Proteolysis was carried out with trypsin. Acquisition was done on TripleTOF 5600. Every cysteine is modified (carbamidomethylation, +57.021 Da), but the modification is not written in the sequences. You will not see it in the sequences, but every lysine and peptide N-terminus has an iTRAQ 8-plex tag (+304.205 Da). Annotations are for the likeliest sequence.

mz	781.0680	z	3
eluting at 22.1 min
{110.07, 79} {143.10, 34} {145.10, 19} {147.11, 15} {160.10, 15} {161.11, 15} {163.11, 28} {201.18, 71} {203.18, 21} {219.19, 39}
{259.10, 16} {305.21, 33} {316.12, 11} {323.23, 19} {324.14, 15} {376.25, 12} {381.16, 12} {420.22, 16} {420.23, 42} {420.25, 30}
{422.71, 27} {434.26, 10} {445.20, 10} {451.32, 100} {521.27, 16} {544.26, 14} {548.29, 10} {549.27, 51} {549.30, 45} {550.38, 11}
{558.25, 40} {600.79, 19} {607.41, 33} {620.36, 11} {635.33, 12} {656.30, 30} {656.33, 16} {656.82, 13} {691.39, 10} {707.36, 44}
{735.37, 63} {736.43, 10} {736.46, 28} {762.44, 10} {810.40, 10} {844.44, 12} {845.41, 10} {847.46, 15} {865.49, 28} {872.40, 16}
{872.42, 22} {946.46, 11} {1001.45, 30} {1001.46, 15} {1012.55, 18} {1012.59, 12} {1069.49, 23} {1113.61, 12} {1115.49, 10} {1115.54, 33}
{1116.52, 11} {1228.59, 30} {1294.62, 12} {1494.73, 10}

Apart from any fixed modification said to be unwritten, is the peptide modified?
Nope.

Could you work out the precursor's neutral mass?
2340.182 Da. Working: subtract the proton mass 1.00728 from the m/z, then multiply by 3.

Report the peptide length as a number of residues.
Length: 14 residues.

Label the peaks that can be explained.
y1+ at 451.32 | y2+ at 550.38 | y3+ at 607.41 | y4+ at 736.46 | y5+ at 865.49 | y6+ at 1012.55 | y7+ at 1113.61 | b1+ at 420.23 | b2+ at 549.27 | b3+ at 735.37 | b4+ at 872.42 | b5+ at 1001.46 | b6+ at 1115.49 | b6++ at 558.25 | b7+ at 1228.59 | y5-H2O+ at 847.46 | y7-H2O++ at 548.29 | b8-H2O++ at 656.30 | b8-NH3++ at 656.82 | a3+ at 707.36 | immonium H at 110.07 | cleaved tag at 305.21

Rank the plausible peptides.
  DEWHENLTFEEGVK (0.99)

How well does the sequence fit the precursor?
From the calculated m/z, 781.0689, an error of -1.1 ppm follows.